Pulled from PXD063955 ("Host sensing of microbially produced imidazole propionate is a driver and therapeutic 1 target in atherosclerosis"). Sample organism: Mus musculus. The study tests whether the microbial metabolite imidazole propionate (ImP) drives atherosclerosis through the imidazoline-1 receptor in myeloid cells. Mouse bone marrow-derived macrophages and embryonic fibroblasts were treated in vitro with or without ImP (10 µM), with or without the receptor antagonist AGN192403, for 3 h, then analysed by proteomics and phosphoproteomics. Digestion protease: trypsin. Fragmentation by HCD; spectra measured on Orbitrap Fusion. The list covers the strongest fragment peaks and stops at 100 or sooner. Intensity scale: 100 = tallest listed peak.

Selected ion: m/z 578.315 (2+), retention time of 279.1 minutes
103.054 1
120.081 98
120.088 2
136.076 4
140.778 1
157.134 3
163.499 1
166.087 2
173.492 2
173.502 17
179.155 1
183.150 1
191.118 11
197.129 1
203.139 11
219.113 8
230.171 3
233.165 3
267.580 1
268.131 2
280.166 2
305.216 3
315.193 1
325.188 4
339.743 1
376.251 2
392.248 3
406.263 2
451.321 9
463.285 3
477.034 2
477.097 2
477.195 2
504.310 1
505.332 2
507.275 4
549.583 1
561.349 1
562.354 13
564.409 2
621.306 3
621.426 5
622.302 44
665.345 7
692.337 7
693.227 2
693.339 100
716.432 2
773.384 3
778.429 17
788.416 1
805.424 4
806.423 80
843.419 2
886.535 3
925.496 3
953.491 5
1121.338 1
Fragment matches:
203.139 y2 +AL
392.248 b1 +(+304.21)-S
507.275 b2 +D
622.302 b3 +D
693.339 b4 +A
806.423 b5 +L
953.491 b6 +F
788.416 b5-H2O
665.345 a4
778.429 a5
925.496 a6
191.118 internal-FA-CO
219.113 internal-FA
120.081 F immonium
305.216 tag ion
Matches: {"(+304.21)-SDDALFAL": 0.99}
Molecular formula: C46[13C]7H83N9[15N]2O17; Intensity explained: 75%; Bonds covered: 6 of 7; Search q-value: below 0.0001; Protein match: TOM1-like protein 2 (Tom1l2, Q5SRX1); Location: 500-507; Protein's organism: Mus musculus; Neutral mass: 1154.615 Da; Residues whose order the peaks leave open: A7-L8